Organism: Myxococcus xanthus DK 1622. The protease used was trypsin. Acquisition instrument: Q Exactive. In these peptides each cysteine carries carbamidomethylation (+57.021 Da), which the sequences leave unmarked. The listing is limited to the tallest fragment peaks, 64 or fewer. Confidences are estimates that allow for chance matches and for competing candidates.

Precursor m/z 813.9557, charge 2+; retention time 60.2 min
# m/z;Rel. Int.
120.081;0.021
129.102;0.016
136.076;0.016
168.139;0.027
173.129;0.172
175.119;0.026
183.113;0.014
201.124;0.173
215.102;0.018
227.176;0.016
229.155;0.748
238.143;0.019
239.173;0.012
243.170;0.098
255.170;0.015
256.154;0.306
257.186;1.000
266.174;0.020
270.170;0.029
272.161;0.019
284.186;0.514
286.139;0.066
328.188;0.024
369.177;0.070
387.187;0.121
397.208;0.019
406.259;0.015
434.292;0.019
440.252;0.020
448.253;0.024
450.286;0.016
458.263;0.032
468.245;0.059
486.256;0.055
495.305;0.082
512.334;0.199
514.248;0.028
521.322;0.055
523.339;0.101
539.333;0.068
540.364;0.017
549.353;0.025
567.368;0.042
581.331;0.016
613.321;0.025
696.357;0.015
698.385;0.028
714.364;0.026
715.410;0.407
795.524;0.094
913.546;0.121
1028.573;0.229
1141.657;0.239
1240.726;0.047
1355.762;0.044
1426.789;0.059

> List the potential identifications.
1. TVADVLDVVPGLSVSR - 0.99

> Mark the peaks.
{"173.13": "a2", "175.12": "y1", "183.11": "b2-H2O", "201.12": "b2", "272.16": "b3", "286.14": "internal VAD", "328.19": "internal DVL", "369.18": "b4-H2O", "387.19": "b4", "448.25": "y4", "458.26": "a5", "468.25": "b5-H2O", "486.26": "b5", "581.33": "b6-H2O", "696.36": "b7-H2O", "698.39": "y7-NH3", "714.36": "b7", "715.41": "y7", "913.55": "y9", "1028.57": "y10", "1141.66": "y11", "1240.73": "y12", "1355.76": "y13", "1426.79": "y14"}

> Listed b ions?
b2, b3, b4, b5 and b7.

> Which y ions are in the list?
y1, y4, y7, y9, y10, y11, y12, y13 and y14.